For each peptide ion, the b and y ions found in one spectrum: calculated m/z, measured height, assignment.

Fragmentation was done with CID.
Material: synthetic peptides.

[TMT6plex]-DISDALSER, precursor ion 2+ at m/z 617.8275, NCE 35
175.119 2 y1
304.162 1 y2
345.197 17 b1
345.674 1 y6++
391.194 2 y3
458.281 6 b2
504.278 2 y4
545.313 5 b3
575.315 100 y5
660.340 93 b4
690.342 2 y6
731.377 17 b5
777.374 9 y7
844.461 20 b6
890.458 17 y8
931.493 8 b7
1060.536 13 b8

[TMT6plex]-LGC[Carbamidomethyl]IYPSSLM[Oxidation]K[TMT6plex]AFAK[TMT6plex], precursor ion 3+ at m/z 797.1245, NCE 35
343.254 19 b1
376.276 27 y1
400.276 9 b2
447.313 19 y2
511.842 10 y5++
560.306 22 b3
585.359 6 y6++
594.381 28 y3
641.901 3 y7++
665.418 30 y4
673.390 34 b4
685.418 6 y8++
728.934 3 y9++
777.460 100 y10++
836.454 51 b5
858.992 24 y11++
862.978 20 b11++
898.496 27 b12++
915.534 15 y12++
933.507 3 b6
972.030 19 b13++
995.549 10 y13++
1007.549 23 b14++
1020.539 6 b7
1022.676 9 y5
1024.060 28 y14++
1107.571 14 b8
1169.712 4 y6
1220.655 8 b9
1367.690 3 b10
1553.913 4 y10

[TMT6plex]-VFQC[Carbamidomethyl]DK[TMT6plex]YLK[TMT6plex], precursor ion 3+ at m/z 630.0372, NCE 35
329.239 8 b1
376.276 7 y1
476.307 3 b2
489.360 5 y2
505.344 100 y4++
562.858 3 y5++
604.366 4 b3
618.844 2 b6++
642.873 6 y6++
652.423 5 y3
700.376 7 b7++
706.902 3 y7++
756.918 7 b8++
764.396 1 b4
780.436 45 y8++
879.423 32 b5
1009.681 1 y4